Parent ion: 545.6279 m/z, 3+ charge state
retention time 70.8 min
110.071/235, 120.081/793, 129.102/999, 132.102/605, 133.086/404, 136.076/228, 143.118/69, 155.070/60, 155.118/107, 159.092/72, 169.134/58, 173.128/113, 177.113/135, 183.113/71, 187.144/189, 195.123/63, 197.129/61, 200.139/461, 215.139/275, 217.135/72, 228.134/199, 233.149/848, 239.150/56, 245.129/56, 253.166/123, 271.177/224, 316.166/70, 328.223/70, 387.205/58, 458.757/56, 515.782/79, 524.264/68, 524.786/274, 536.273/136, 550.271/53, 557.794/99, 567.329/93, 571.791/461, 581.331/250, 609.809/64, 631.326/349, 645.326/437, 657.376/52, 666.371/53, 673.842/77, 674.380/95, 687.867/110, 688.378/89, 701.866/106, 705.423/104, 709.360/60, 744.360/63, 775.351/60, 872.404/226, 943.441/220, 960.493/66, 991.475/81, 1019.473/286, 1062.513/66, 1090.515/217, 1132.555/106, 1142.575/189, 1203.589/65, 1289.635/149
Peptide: AKAPFAAHGYGAFLTL
Posterior probability: 0.99
PTMs: none
Molecular formula: C79H115N19O19
Intensity explained: 50%
Cleavages seen: 8 of 15
From protein: Proteasome subunit beta type-2 (PSMB2, P49721)
Taxon: Homo sapiens
Stretches of unproven order: A1-K2, P4-A7, H8-G11
Peak assignments:
110.071/235 = imm. H, 120.081/793 = imm. F, 129.102/999 = ?, 132.102/605 = y1+, 133.086/404 = ?, 136.076/228 = imm. Y, 143.118/69 = ?, 155.070/60 = ?, 155.118/107 = ?, 159.092/72 = ?, 169.134/58 = ?, 173.128/113 = ?, 177.113/135 = ?, 183.113/71 = b2-NH3+, 187.144/189 = ?, 195.123/63 = ?, 197.129/61 = ?, 200.139/461 = b2+, 215.139/275 = y2-H2O+, 217.135/72 = int. PF-CO, 228.134/199 = ?, 233.149/848 = y2+, 239.150/56 = ?, 245.129/56 = int. PF, 253.166/123 = b3-H2O+, 271.177/224 = b3+, 316.166/70 = int. APF, 328.223/70 = y3-H2O+, 387.205/58 = int. APFA, 458.757/56 = ?, 515.782/79 = ?, 524.264/68 = int. PFAAH, 524.786/274 = ?, 536.273/136 = b11++, 550.271/53 = ?, 557.794/99 = ?, 567.329/93 = ?, 571.791/461 = b12++, 581.331/250 = ?, 609.809/64 = ?, 631.326/349 = ?, 645.326/437 = b13++, 657.376/52 = b7+, 666.371/53 = ?, 673.842/77 = ?, 674.380/95 = ?, 687.867/110 = ?, 688.378/89 = ?, 701.866/106 = b14++, 705.423/104 = ?, 709.360/60 = ?, 744.360/63 = ?, 775.351/60 = ?, 872.404/226 = ?, 943.441/220 = ?, 960.493/66 = y9-H2O+, 991.475/81 = ?, 1019.473/286 = ?, 1062.513/66 = ?, 1090.515/217 = ?, 1132.555/106 = ?, 1142.575/189 = b12+, 1203.589/65 = ?, 1289.635/149 = b13+

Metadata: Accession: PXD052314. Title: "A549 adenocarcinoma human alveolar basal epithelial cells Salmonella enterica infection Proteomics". Organisms in this study: Escherichia coli and Homo sapiens. The study asks whether proteasome-derived peptides act as antimicrobial defense peptides and how proteasome composition changes during bacterial infection. A549 lung epithelial cells were infected with Salmonella enterica for 1 or 4 hours in triplicate and analysed by whole-cell shotgun proteomics, peptidomics of proteasome-derived peptides (MAPP) and proteasome pull-down proteomics. The sample: strain: A549; material: cells. Digestion enzyme: none used. The spectra come from Orbitrap Exploris 480, and fragmentation was by HCD.